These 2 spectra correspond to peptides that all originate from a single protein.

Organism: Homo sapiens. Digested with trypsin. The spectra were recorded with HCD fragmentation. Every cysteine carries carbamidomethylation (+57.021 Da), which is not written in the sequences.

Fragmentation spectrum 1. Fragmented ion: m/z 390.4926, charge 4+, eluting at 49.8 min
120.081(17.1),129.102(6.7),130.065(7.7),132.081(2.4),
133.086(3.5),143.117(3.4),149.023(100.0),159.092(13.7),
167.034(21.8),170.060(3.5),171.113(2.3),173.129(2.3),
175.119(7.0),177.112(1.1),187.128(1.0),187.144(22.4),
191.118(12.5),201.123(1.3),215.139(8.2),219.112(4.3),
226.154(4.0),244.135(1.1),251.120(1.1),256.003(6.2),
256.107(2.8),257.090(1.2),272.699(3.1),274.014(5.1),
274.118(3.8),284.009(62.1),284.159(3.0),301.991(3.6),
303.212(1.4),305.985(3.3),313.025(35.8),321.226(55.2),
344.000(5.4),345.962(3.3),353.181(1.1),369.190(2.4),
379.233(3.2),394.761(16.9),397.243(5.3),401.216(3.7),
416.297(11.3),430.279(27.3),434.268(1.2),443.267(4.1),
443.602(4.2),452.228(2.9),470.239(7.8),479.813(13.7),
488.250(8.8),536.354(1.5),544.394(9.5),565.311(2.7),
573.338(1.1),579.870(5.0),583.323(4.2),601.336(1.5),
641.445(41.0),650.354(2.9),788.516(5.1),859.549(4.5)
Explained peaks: 120.081: imm. F, 143.117: VA-CO internal, 159.092: imm. W, 171.113: VA internal, 173.129: SL-CO internal, 175.119: y1, 187.144: a2, 191.118: AF-CO internal, 201.123: SL internal, 215.139: b2, 219.112: AF internal, 226.154: PK internal, 256.107: WS-H2O internal, 272.699: y4 2+, 274.118: WS internal, 303.212: y2, 321.226: y5 2+, 394.761: y6 2+, 401.216: b3, 416.297: y3, 430.279: y7 2+, 470.239: b4-H2O, 479.813: y8 2+, 488.250: b4, 536.354: y9 2+, 544.394: y4, 573.338: a5, 579.870: y10 2+, 583.323: b5-H2O, 601.336: b5, 641.445: y5, 788.516: y6, 859.549: y7
Plausible peptides: {"TLWSLVAFPKLKR": 0.99}

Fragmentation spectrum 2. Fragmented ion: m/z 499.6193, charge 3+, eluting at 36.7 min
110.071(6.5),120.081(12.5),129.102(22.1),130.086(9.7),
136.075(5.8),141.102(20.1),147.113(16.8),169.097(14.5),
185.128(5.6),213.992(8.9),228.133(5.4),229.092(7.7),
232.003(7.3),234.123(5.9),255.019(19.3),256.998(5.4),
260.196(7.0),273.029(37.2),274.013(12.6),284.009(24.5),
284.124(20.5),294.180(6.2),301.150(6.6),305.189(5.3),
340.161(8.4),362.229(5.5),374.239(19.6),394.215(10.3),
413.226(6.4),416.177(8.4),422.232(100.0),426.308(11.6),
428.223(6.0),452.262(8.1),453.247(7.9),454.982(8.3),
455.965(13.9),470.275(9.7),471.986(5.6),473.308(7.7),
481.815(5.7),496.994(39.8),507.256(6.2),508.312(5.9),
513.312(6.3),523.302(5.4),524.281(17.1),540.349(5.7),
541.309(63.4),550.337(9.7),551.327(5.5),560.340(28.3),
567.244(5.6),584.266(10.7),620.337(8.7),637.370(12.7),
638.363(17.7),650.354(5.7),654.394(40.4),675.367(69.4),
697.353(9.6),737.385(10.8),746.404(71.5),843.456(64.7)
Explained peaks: 129.102: y1-H2O, 130.086: y1-NH3, 141.102: PA-CO internal, 147.113: y1, 169.097: PA internal, 185.128: LA internal, 228.133: NI internal, 229.092: b2, 260.196: y2, 284.124: PAD internal, 301.150: SVN internal, 340.161: b3-NH3, 374.239: y3, 413.226: y8-H2O 2+, 416.177: DSVN internal, 422.232: y8 2+, 426.308: KLAL internal, 452.262: b4-H2O, 453.247: b4-NH3, 470.275: b4, 473.308: y4, 513.312: a5, 523.302: b5-H2O, 524.281: b5-NH3, 541.309: b5, 560.340: y5, 584.266: PADSVN internal, 637.370: b6-NH3, 654.394: b6, 675.367: y6, 746.404: y7, 843.456: y8
Plausible peptides: {"NNKLALPADSVNIK": 0.99}

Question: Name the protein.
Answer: Cullin-5 (CUL5, Q93034).

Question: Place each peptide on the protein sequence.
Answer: NNKLALPADSVNIK (516-529), TLWSLVAFPKLKR (633-645).

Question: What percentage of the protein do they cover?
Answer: 3%, that is 27 of 780 residues.